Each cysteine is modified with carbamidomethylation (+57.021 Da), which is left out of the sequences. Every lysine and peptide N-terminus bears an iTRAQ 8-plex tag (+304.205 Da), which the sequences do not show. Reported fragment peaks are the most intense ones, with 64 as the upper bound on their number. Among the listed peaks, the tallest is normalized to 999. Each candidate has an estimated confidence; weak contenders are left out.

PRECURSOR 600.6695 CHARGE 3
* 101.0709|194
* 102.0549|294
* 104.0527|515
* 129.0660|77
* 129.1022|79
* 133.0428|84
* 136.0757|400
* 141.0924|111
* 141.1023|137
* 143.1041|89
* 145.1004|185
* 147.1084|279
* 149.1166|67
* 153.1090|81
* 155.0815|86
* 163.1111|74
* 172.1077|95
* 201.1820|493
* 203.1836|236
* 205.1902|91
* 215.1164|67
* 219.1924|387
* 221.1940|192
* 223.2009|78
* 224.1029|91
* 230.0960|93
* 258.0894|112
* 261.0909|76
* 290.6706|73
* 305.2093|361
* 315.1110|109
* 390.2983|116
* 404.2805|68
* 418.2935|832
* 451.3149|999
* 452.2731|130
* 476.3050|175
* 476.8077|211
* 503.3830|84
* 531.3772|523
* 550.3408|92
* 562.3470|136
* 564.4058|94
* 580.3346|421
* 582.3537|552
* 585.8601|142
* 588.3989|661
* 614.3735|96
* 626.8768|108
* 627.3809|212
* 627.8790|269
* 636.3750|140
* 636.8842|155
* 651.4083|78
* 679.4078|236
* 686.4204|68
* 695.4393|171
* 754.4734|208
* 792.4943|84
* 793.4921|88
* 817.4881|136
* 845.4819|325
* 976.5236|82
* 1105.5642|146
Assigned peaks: 451.31 (y1); 582.35 (y2); 695.44 (y3); 418.29 (b1); 531.38 (b2); 588.40 (b3); 845.48 (b5); 976.52 (b6); 1105.56 (b7); 390.30 (a1); 503.38 (a2); 817.49 (a5); 315.11 (int GPC); 102.05 (Imm-E); 104.05 (Imm-M); 133.04 (Imm-C(cam)); 305.21 (tag ion)
First choice: LLGPCMEIMK, very high, 99%
Monoisotopic mass: 1798.9969 Da
Bond coverage: 8 of 9
Observed mass: 1798.987 Da
Residues the ladder does not order: P4-C5

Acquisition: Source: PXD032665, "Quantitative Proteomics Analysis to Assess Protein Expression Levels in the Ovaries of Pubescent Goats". The sample comes from Capra hircus. Sample conditions: strain: Anhui white goat; material: ovary; itraq mix: prepubertal and pubertal ovaries. Protease: trypsin. Which instrument? Q Exactive HF.